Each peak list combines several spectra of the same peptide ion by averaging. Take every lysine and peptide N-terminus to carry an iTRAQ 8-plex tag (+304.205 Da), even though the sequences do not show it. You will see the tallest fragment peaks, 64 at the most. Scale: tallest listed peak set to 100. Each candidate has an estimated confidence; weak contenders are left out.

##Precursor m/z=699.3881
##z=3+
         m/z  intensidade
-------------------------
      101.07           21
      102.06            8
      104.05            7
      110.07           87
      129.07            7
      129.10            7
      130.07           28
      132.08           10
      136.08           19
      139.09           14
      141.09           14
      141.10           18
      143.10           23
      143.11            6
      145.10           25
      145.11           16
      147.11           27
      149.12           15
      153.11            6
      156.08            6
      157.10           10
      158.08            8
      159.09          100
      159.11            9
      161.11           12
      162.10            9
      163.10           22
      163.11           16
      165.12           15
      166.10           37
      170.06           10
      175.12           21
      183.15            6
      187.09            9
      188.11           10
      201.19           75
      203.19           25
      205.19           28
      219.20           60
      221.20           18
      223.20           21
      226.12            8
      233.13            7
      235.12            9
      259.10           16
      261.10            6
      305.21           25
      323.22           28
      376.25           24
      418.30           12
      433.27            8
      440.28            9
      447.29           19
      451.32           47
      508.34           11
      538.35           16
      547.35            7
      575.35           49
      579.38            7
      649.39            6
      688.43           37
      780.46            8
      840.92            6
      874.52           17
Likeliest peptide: AAQIWWQQNQSK
Match confidence: very high
PTMs: only the fixed ones; Chemical formula: C81[13C]14H146N26[15N]2O25; Calculated mass: 2095.1424 Da; Intensity explained: 30%; Cleavages seen: 8 of 11; From protein: Uncharacterized protein YaeQ (yaeQ, P0AA97); Residues: 111-122; Protein's organism: Escherichia coli; Residues whose order the peaks leave open: W6-Q8, N9-Q10
Interpreted peaks:
- 451.32: y1
- 538.35: y2
- 780.46: y4
- 376.25: b1
- 447.29: b2
- 575.35: b3
- 688.43: b4
- 874.52: b5
- 649.39: y3-NH3
- 547.35: a3
- 101.07: imm(Q)
- 159.09: imm(W)
- 305.21: cleaved tag

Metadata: Organism: Escherichia coli. The technique used to fragment the peptides was HCD.